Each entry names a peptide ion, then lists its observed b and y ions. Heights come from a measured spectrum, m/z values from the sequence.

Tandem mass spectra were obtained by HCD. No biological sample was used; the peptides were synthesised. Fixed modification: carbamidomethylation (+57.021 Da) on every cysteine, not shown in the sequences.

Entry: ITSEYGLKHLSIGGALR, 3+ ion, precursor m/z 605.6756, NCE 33
175.119 15 y1
215.139 33 b2
288.203 1 y2
416.262 7 y4
431.214 4 b4
462.275 22 y9 2+
473.283 41 y5
515.272 3 b9 2+
526.322 16 y10 2+
582.864 5 y11 2+
586.367 22 y6
611.375 25 y12 2+
615.330 1 b11 2+
651.298 3 b6
673.399 70 y7
692.907 48 y13 2+
757.428 17 y14 2+
764.412 1 b15 2+
786.483 48 y8
800.944 100 y15 2+
851.468 77 y16 2+
923.542 68 y9
1029.536 4 b9
1051.637 16 y10
1164.721 1 y11
1221.743 7 y12

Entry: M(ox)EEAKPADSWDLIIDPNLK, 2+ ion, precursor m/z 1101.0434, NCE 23
260.197 2 y2
277.085 8 b2
406.128 14 b3
471.293 100 y4
477.165 27 b4
586.320 16 y5
605.260 17 b5
699.404 9 y6
812.488 3 y7
888.377 12 b8
925.572 8 y8
1276.515 6 b11
1313.710 9 y11
1389.599 3 b12
1502.683 3 b13
1596.827 27 y14
1615.767 3 b14
1730.794 15 b15

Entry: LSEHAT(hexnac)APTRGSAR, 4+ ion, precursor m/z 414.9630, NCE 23
175.119 6 y1
201.123 41 b2
372.709 69 y7 2+
390.210 14 y4
408.228 42 y8 2+
442.221 6 b11 3+
443.229 25 y11 3+
467.225 68 b4
515.253 100 y13 3+
538.262 56 b5
595.810 19 y10 2+

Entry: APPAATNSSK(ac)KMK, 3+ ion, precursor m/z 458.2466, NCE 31
147.113 9 y1
169.097 46 b2
266.150 1 b3
278.153 6 y2
337.187 3 b4
375.713 2 y6 2+
406.248 5 y3
432.734 1 y7 2+
483.258 6 y8 2+
518.776 16 y9 2+
554.295 17 y10 2+
576.354 4 y4
602.821 100 y11 2+
651.348 7 y12 2+
663.386 8 y5
750.418 10 y6
864.461 13 y7
965.508 18 y8
1036.546 21 y9
1107.583 11 y10

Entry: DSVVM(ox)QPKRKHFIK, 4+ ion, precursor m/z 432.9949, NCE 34
147.113 38 y1
203.066 41 b2
260.197 13 y2
272.666 1 y4 2+
302.135 2 b3
351.894 1 y8 3+
407.265 8 y3
414.764 2 y6 2+
443.592 30 y10 3+
476.615 100 y11 3+
478.811 2 y7 2+
509.638 15 y12 3+
527.338 40 y8 2+
538.648 1 y13 3+
544.324 6 y4
591.367 20 y9 2+
664.885 63 y10 2+
672.419 1 y5
714.419 31 y11 2+
1053.668 4 y8

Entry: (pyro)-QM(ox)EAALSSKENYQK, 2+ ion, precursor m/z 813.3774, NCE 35
147.113 12 y1
259.075 63 b2
275.171 9 y2
388.117 81 b3
438.235 8 y3
448.727 1 y7 2+
459.154 100 b4
492.243 4 y8 2+
530.192 31 b5
548.785 6 y9 2+
552.278 14 y4
584.304 6 y10 2+
619.822 4 y11 2+
643.276 3 b6
681.320 15 y5
684.344 2 y12 2+
809.415 9 y6
896.447 20 y7
983.479 53 y8
1074.477 2 b10
1096.563 25 y9
1167.600 16 y10
1188.520 4 b11
1238.638 5 y11
1351.583 1 b12
1367.680 1 y12